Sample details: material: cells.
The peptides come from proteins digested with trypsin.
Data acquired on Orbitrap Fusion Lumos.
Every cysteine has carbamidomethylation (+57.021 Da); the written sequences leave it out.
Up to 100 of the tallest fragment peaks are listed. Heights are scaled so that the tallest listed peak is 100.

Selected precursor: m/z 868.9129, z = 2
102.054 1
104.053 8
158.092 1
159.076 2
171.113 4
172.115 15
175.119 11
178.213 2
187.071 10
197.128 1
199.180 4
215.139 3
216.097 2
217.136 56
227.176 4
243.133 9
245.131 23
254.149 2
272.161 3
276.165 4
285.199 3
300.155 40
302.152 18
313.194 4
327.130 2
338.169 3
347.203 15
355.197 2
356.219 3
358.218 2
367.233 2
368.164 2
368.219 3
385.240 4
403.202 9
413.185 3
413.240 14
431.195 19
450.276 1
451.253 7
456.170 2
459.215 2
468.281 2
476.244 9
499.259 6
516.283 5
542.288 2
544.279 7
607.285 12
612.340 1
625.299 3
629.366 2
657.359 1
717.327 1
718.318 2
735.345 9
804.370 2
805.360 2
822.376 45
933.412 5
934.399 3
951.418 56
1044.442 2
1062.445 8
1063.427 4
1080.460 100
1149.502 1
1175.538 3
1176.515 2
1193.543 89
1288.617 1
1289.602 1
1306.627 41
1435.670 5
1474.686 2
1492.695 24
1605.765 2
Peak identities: 102.054 -> imm E, 104.053 -> imm M, 158.092 -> y1-NH3, 159.076 -> GE-CO internal, 171.113 -> LG internal, 175.119 -> y1, 187.071 -> GE internal, 199.180 -> LL-CO internal, 215.139 -> EL-CO internal, 216.097 -> SQ internal, 217.136 -> a2, 227.176 -> LL internal, 243.133 -> EL internal, 245.131 -> b2, 276.165 -> y2, 300.155 -> LGE internal, 302.152 -> b3, 347.203 -> y3, 356.219 -> ELL internal, 403.202 -> a4, 413.185 -> b4-H2O, 413.240 -> LGEL internal, 431.195 -> b4, 459.215 -> y4-NH3, 476.244 -> y4, 516.283 -> a5, 544.279 -> b5, 607.285 -> y5, 629.366 -> a6, 657.359 -> b6, 717.327 -> y6-H2O, 718.318 -> y6-NH3, 735.345 -> y6, 804.370 -> y7-H2O, 822.376 -> y7, 933.412 -> y8-H2O, 934.399 -> y8-NH3, 951.418 -> y8, 1062.445 -> y9-H2O, 1063.427 -> y9-NH3, 1080.460 -> y9, 1175.538 -> y10-H2O, 1176.515 -> y10-NH3, 1193.543 -> y10, 1288.617 -> y11-H2O, 1289.602 -> y11-NH3, 1306.627 -> y11, 1435.670 -> y12, 1474.686 -> y13-H2O, 1492.695 -> y13, 1605.765 -> y14
Candidate: MLGELLEESQMEATR, very strong, 99%
Modified residues: none | Chemical formula: C71H121N19O27S2 | Share of listed intensity explained: 90% | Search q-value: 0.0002 | Measured neutral mass: 1735.811 Da